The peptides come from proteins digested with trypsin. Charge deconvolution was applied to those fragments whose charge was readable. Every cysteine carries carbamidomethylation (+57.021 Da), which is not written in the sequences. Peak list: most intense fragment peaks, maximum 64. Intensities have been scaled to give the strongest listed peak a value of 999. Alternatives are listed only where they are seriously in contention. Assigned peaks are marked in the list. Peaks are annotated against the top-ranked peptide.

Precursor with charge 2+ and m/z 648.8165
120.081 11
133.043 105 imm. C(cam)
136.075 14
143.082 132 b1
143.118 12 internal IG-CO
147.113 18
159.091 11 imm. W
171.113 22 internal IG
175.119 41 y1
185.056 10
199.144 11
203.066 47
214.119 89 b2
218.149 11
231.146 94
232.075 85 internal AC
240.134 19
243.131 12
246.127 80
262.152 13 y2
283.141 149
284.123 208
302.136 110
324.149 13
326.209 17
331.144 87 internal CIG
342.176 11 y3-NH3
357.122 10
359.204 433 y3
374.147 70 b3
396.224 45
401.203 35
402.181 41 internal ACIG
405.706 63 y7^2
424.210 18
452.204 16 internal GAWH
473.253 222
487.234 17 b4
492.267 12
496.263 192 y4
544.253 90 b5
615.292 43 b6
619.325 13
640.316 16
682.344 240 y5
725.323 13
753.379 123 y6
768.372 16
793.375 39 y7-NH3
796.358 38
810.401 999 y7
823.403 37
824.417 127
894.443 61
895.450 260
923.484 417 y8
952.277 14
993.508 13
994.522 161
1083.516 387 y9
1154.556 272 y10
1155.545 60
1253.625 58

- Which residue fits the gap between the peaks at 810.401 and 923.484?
  Peak-to-peak difference 113.083; matches leucine or isoleucine (L/I), residue mass 113.084.

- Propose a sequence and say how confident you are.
  (carb)-VACIGAWHPSR
Estimated probability: 0.90

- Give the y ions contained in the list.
  y1, y2, y3, y4, y5, y6, y7, y8, y9 and y10.